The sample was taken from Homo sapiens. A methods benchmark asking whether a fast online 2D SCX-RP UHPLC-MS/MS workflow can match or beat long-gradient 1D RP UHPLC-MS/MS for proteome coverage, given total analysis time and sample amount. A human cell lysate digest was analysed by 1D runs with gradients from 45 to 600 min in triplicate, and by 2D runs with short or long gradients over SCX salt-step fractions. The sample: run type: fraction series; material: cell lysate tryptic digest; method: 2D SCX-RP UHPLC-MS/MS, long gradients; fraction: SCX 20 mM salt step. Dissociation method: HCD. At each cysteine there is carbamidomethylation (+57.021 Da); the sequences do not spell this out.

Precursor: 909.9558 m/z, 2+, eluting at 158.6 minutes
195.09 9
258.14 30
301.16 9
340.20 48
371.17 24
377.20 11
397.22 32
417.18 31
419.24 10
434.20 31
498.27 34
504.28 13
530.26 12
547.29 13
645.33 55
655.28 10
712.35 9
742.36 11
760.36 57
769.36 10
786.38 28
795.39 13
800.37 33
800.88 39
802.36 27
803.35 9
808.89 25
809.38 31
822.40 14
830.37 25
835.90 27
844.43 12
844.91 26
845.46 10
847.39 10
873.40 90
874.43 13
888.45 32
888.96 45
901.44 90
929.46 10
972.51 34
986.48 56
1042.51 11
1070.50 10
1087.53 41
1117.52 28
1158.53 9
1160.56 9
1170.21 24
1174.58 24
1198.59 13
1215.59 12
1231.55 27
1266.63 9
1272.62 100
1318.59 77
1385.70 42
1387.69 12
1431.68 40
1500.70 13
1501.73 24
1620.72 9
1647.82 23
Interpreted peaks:
- 340.20: y3 +HAL
- 397.22: y4 +G
- 498.27: y5 +T
- 645.33: y6 +F
- 760.36: y7 +D
- 972.51: y9 +VI
- 1087.53: y10 +D
- 1215.59: y11 +Q
- 1272.62: y12 +G
- 1385.70: y13 +L
- 1500.70: y14 +D
- 1647.82: y15 +F
- 434.20: b3 +[+43.0058]-KFD
- 547.29: b4 +L
- 847.39: b7 +GQD
- 1174.58: b10 +VID
- 808.89: b14^2
- 742.36: y7-H2O
- 1198.59: y11-NH3
- 301.16: b2-H2O
- 417.18: b3-NH3
- 530.26: b4-NH3
- 830.37: b7-NH3
- 1042.51: b9-NH3
- 800.37: b14-NH3^2
- 835.90: b15-NH3^2
- 901.44: precursor-NH3^2
- 195.09: internal GH
Best hit: [+43.0058]-KFDLGQDVIDFTGHAL
P(correct): 99%
Close rivals: none in contention
Molecular formula: C82H123N21O26 | Calculated mass: 1817.8948 Da | Error: +1.2 ppm | Matched intensity: 51% | Bond coverage: 13 of 15 | Observed mass: 1817.897 Da